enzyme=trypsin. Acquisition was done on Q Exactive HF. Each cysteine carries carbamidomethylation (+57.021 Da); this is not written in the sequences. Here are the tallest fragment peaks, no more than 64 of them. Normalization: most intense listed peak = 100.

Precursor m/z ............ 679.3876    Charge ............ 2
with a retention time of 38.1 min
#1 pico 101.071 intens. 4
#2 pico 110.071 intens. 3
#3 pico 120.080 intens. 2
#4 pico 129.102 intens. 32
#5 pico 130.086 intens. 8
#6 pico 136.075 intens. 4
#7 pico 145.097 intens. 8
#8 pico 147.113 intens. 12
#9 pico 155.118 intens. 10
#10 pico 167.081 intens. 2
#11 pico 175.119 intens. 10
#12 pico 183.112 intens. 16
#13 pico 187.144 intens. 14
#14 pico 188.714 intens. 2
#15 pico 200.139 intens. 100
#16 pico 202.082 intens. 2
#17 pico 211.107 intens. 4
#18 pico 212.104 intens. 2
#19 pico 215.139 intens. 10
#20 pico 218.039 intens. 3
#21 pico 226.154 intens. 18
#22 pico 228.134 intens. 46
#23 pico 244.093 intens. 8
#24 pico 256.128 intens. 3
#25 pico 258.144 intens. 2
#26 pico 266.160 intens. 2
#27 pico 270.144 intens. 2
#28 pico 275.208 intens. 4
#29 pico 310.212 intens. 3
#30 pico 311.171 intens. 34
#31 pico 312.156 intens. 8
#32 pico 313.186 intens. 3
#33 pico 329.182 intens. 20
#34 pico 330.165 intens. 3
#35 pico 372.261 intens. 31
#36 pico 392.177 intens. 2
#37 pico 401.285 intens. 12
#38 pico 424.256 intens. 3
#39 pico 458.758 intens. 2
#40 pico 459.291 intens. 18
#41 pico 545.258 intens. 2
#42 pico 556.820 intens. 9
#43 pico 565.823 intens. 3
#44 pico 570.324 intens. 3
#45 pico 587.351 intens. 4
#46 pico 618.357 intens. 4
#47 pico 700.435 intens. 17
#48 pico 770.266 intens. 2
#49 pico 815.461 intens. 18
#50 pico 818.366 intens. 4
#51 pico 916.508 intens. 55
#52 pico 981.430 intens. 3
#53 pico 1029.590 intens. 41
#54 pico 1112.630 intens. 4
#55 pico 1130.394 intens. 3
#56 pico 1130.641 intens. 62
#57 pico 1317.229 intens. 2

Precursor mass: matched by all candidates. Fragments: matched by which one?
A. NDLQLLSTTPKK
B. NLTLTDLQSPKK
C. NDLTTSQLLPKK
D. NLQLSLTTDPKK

Pick B, NLTLTDLQSPKK.

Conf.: almost certain
Marked peaks:
imm. Q	101.071
y1-H2O	129.102
y1-NH3	130.086
y1	147.113
internal LT-CO	187.144
a2	200.139
b2-NH3	211.107
internal LT	215.139
internal PK	226.154
b2	228.134
y2	275.208
b3-H2O	311.171
b3-NH3	312.156
internal SPK	313.186
b3	329.182
internal LTD	330.165
y3	372.261
b4-H2O	424.256
y8^2	458.758
y4	459.291
y10-H2O^2	556.820
y10^2	565.823
y5-NH3	570.324
y5	587.351
y6	700.435
y7	815.461
y8	916.508
y9	1029.590
y10-H2O	1112.630
y10	1130.641